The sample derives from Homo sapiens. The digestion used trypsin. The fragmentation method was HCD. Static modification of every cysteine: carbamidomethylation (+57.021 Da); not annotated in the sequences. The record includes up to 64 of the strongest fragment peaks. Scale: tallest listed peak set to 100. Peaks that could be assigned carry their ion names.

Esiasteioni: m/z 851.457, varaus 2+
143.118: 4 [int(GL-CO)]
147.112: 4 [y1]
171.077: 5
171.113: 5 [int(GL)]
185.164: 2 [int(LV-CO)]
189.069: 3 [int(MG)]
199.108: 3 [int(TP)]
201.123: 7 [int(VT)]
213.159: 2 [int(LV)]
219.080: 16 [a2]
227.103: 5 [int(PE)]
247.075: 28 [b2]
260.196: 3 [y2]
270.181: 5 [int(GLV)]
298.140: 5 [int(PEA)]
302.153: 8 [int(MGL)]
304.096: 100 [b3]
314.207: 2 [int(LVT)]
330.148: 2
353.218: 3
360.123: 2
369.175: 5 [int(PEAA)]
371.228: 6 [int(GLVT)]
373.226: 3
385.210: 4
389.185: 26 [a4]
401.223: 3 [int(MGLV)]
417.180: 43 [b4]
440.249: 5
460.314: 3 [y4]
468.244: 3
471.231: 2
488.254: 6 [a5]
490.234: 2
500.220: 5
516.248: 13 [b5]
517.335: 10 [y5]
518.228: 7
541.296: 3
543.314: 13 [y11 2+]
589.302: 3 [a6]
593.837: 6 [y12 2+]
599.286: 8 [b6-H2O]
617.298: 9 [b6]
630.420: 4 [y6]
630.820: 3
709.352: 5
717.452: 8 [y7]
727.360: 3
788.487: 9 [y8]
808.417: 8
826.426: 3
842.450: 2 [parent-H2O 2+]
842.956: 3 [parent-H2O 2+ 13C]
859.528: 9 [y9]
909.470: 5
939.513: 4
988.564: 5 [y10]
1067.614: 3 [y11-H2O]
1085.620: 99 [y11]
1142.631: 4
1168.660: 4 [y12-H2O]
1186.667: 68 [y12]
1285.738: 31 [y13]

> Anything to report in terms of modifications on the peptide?
No reportable modification.

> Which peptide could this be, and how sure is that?
DMGLVTPEAASLGTVIK (confidence 99%)

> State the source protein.
Cyclin-dependent kinase 12 (CDK12, Q9NYV4), residues 52 to 68.

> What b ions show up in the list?
b2, b3, b4, b5 and b6.

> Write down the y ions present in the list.
y1, y2, y4, y5, y6, y7, y8, y9, y10, y11, y12 and y13.